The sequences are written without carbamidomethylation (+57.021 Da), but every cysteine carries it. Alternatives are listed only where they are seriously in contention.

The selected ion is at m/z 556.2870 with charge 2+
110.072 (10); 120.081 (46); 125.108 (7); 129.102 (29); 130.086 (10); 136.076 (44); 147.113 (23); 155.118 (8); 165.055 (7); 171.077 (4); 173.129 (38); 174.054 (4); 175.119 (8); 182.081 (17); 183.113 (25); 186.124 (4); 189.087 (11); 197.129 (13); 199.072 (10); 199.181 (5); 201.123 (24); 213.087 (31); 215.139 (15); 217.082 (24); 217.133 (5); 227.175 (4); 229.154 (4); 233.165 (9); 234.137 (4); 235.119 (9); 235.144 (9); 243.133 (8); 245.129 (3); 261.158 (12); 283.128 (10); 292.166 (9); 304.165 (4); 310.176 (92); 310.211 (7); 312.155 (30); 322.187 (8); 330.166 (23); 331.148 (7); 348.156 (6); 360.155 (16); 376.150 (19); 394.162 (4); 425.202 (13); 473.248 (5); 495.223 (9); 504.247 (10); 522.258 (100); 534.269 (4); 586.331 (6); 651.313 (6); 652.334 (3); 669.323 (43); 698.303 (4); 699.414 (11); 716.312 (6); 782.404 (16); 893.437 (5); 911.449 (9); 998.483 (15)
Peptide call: LSEIFPDYK (confident, 99%)
Chemical formula: C53H78N10O16
Precursor error: -0.3 ppm
Explained intensity: 79%
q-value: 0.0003
Stretches of unproven order: none
Peak labels:
147.113  y1
310.176  y2
425.202  y3
522.258  y4
669.323  y5
782.404  y6
911.449  y7
998.483  y8
201.123  b2
330.166  b3
129.102  y1-H2O
130.086  y1-NH3
292.166  y2-H2O
504.247  y4-H2O
651.313  y5-H2O
893.437  y7-H2O
183.113  b2-H2O
312.155  b3-H2O
173.129  a2
189.087  SE-CO internal
199.072  SE-H2O internal
213.087  PD internal
215.139  EI-CO internal
217.082  SE internal
217.133  FP-CO internal
233.165  IF-CO internal
243.133  EI internal
245.129  FP internal
261.158  IF internal
360.155  FPD internal
376.150  PDY internal
120.081  imm. F
136.076  imm. Y

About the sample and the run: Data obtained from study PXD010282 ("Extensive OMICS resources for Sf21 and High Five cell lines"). The study covers Spodoptera frugiperda and Trichoplusia ni. Sample conditions: strain: Sf21; material: cells; extract: tryptic peptides, high pH reversed-phase prefractionated; method: MaxQuant Andromeda peak list, HCD FTMS. Cleaved with trypsin. The peak lists were processed by MaxQuant, which moves fragments of known charge to their 1+ m/z.